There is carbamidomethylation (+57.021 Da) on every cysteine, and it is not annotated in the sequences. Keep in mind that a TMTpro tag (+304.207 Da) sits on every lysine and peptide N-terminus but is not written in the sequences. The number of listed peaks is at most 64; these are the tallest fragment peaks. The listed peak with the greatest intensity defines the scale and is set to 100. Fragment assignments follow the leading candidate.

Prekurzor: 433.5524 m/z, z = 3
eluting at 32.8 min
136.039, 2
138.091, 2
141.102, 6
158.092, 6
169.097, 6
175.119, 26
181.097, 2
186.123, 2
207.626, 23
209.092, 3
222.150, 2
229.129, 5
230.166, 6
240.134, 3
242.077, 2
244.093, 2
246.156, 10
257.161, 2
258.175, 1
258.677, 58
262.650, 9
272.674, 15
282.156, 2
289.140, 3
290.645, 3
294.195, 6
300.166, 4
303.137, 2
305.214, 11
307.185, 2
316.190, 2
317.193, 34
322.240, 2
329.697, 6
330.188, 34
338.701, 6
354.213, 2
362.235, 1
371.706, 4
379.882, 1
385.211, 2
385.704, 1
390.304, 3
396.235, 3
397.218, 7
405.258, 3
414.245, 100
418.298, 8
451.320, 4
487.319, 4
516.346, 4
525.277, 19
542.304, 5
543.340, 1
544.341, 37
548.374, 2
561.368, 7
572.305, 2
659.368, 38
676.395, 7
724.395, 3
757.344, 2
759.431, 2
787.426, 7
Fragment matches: 175.12 [y1 +R], 246.16 [y2 +A], 317.19 [y3 +A], 414.25 [y4 +P], 207.63 [y4++], 542.30 [y5 +Q], 418.30 [b1 +L], 757.34 [b4 +S(ph)GD], 158.09 [y1-NH3], 229.13 [y2-NH3], 300.17 [y3-NH3], 396.24 [y4-H2O], 397.22 [y4-NH3], 525.28 [y5-NH3], 487.32 [b2-H3PO4], 544.34 [b3-H3PO4], 659.37 [b4-H3PO4], 787.43 [b5-H3PO4], 390.30 [a1], 141.10 [int PA-CO], 169.10 [int PA], 240.13 [int PAA], 244.09 [int DQ], 305.21 [cleaved tag]
Candidate: LS(ph)GDQPAAR (99%)
Precursor mass error: +0.1 ppm; Intensity explained: 63%; Bonds covered: 6 of 8; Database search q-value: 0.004; Measured neutral mass: 1297.635 Da; Order not fixed by the main ion series: S2-D4

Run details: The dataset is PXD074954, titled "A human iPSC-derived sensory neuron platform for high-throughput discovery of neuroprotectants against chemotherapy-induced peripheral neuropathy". In terms of species, the sample is from Homo sapiens. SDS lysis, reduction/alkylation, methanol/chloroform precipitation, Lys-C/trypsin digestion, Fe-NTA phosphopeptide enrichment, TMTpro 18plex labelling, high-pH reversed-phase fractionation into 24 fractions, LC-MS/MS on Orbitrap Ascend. Experimental condition: run type: fraction series; extract: Fe-NTA phosphopeptide enrichment; fraction: 19. For digestion, trypsin was used. These are HCD spectra acquired on Orbitrap Ascend.